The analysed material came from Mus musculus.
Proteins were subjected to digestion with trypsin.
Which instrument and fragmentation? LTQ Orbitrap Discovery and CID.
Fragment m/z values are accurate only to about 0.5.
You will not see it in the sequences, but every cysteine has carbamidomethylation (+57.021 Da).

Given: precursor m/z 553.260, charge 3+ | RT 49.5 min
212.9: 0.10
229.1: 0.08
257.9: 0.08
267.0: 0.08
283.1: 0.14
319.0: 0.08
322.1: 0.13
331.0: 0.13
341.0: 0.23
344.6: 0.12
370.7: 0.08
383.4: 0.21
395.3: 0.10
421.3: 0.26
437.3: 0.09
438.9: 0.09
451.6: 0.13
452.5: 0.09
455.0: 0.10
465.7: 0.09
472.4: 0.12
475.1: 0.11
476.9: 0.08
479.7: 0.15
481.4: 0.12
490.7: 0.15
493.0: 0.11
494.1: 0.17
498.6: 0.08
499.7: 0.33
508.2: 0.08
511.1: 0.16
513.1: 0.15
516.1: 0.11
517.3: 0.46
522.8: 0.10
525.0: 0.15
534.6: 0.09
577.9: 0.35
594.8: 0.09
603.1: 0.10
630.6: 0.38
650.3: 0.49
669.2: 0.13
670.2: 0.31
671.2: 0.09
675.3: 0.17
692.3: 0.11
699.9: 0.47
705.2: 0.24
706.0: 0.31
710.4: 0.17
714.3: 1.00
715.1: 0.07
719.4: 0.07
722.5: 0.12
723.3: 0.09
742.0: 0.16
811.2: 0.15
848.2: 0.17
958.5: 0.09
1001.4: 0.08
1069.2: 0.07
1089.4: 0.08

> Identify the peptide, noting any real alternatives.
- VLQDDEFTCDLFR	0.98

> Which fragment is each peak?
{"b2": 212.9, "y2": 322.1, "b3": 341.0, "b8-H2O 2+": 465.7, "y7 2+": 479.7, "b10-H2O 2+": 603.1, "y10-H2O 2+": 650.3, "b6": 699.9, "y11-H2O 2+": 714.3, "b12 2+": 742.0, "y6": 811.2, "y7": 958.5, "y8-H2O": 1069.2}

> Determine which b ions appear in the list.
b2, b3, b6 and b12.

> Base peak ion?
You are looking at y11-H2O 2+ at m/z 714.3, which corresponds to the last 11 residues (QDDEFTCDLFR), charge 2+ after loss of water.

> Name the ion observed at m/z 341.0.
The identity of the m/z 341.0 peak is b3: the first 3 residues (VLQ), charge 1+.

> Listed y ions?
y2, y6 and y7.